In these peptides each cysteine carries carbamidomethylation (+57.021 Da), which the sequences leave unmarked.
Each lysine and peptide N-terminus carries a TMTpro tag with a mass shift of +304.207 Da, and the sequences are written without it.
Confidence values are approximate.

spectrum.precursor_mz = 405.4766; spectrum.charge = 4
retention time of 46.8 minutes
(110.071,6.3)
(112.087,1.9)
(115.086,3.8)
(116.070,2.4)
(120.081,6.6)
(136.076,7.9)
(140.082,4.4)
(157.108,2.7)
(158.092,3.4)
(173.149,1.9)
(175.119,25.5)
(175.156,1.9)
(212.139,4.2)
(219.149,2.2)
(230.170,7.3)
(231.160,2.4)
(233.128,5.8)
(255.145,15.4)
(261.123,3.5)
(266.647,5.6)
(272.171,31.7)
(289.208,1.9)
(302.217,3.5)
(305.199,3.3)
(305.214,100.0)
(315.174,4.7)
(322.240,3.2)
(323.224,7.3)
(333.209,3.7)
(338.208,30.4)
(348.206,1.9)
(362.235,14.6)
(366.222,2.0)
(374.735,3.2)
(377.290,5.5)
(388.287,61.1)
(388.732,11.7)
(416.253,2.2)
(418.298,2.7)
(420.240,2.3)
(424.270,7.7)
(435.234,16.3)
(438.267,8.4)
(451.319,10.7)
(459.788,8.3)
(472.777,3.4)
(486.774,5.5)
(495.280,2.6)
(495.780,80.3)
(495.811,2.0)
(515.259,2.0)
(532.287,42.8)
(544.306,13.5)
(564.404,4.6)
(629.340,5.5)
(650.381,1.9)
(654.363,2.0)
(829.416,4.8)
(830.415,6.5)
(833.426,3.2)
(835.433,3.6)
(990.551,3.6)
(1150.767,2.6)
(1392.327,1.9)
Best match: RVDTVDPPYPR
Probability correct: 0.99
Chemical formula: C66[13C]7H116N18[15N]2O21; Theoretical neutral mass: 1617.8799 Da; Error: -1.6 ppm; Share of listed intensity explained: 66%; Backbone bonds with an ion: 9 of 10; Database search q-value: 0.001; Protein: Vitronectin (VTN, P04004); Observed mass: 1617.877 Da
Annotation:
175.119	y1 +R
272.171	y2 +P
435.234	y3 +Y
532.287	y4 +P
266.647	y4^2
629.340	y5 +P
315.174	y5^2
231.160	b1^2 +R
338.208	b3^2 +VD
388.732	b4^2 +T
438.267	b5^2 +V
990.551	b6 +D
495.780	b6^2
544.306	b7^2 +P
157.108	y1-H2O
158.092	y1-NH3
255.145	y2-NH3
515.259	y4-NH3
486.774	b6-H2O^2
233.128	internal PY-CO
261.123	internal PY
112.087	Imm-R-NH3
136.076	Imm-Y
305.214	intact tag

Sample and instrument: Sample organism: Homo sapiens. Digestion was done with trypsin. The spectra come from Orbitrap Exploris 480, and fragmentation was by HCD.